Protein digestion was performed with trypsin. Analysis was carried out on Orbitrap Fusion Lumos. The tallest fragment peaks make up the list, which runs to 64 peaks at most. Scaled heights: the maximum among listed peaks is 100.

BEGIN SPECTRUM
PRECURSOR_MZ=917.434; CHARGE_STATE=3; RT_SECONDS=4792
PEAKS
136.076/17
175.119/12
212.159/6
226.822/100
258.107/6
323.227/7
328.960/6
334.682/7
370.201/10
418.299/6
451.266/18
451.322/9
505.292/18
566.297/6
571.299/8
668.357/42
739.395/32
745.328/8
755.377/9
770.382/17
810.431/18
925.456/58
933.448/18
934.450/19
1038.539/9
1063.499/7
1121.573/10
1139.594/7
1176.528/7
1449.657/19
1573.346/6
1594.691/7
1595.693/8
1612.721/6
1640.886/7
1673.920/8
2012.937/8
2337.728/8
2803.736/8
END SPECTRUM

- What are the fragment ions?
  y1 +R at 175.119, y3 +YL at 451.266, y4 +D at 566.297, y6 +GF at 770.382, y7 +Y at 933.448, y9 +NE at 1176.528, b2 +[TMTpro]-EA at 505.292, b3 +Y at 668.357, b4 +A at 739.395, b5 +A at 810.431, b6 +D at 925.456, b7 +I at 1038.539, b8 +T at 1139.594, y13-NH3 at 1594.691, b8-H2O at 1121.573, internal-AAD at 258.107, immonium Y at 136.076, y7 isotope at 934.450, y13-NH3 isotope at 1595.693

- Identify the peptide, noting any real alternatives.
  [TMTpro]-EAYAADITYGTNNEYGFDYLR - high, 99%